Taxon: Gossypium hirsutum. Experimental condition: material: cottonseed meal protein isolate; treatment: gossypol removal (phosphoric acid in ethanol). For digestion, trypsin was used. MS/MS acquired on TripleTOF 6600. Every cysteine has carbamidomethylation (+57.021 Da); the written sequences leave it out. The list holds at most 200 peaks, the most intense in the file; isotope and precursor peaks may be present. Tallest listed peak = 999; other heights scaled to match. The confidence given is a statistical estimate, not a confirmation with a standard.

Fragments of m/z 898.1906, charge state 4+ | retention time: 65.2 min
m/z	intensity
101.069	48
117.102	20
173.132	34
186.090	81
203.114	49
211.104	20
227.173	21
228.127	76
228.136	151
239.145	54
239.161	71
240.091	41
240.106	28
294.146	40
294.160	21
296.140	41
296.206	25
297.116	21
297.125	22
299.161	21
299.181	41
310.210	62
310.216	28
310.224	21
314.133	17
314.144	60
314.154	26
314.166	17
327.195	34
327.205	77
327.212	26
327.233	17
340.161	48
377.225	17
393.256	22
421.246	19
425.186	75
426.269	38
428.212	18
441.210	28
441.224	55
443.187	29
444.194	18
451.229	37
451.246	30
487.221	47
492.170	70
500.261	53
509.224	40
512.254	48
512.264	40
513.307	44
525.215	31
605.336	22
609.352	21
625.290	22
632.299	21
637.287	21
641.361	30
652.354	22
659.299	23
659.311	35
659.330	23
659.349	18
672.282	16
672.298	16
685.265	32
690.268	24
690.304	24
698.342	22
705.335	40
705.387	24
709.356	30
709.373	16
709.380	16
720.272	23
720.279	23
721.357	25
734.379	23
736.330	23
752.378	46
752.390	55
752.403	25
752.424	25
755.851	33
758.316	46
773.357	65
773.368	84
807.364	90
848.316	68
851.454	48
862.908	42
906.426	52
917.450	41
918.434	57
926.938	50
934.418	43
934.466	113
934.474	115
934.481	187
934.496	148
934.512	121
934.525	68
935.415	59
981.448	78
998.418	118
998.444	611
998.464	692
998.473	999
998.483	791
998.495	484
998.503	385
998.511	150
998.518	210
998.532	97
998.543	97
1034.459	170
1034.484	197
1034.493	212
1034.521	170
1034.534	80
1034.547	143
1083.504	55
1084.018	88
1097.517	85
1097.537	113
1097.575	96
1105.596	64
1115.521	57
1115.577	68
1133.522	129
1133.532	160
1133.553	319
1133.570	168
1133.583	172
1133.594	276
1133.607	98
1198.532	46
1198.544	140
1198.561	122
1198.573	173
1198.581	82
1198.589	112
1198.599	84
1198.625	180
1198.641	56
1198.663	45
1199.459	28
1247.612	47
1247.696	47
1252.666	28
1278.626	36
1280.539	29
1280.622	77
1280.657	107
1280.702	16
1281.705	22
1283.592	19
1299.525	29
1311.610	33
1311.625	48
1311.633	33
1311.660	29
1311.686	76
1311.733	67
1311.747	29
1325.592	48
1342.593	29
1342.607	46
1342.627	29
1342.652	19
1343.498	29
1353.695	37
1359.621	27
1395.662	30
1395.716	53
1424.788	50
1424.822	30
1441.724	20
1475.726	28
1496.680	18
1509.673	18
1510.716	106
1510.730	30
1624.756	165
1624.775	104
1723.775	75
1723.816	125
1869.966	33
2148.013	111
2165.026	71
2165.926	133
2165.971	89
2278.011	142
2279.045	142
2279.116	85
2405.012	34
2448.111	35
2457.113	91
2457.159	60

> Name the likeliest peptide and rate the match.
VQVVNHNGDAVFDDNVEQGQLLTVPQNFAFM(ox)K, probability 0.99

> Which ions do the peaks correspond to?
y(2)	294.146
y(3)	441.224
y(4)	512.254
y(5)	659.330
y(6)	773.368
y(8)	998.473
y(9)	1097.537
y(10)	1198.589
y(11)	1311.686
y(12)	1424.788
y(21)	2457.159
y(22)++	1278.626
b(2)	228.136
b(3)	327.205
b(4)	426.269
b(10)	1034.493
b(11)	1133.570
b(12)	1280.622
b(13)	1395.662
b(13)++	698.342
b(14)	1510.716
b(14)++	755.851
b(15)	1624.756
b(16)	1723.816
b(17)++	926.938
b(20)	2165.971
b(20)++	1083.504
b(21)	2279.045
y(6)-CH4SO	709.373
y(8)-CH4SO	934.481
y(8)-NH3	981.448
b(11)-H2O	1115.577
b(17)-NH3++	918.434
b(20)-H2O	2148.013
internal PQN	340.161
internal EQGQ	443.187
internal PQNFAF	705.335
internal EQGQ M+1	444.194

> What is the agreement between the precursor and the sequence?
Taking 898.1900 as the calculated m/z, the error equals +0.7 ppm.

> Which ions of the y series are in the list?
y2, y3, y4, y5, y6, y8, y9, y10, y11, y12, y21 and y22.

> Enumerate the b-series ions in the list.
b2, b3, b4, b10, b11, b12, b13, b14, b15, b16, b17, b20 and b21.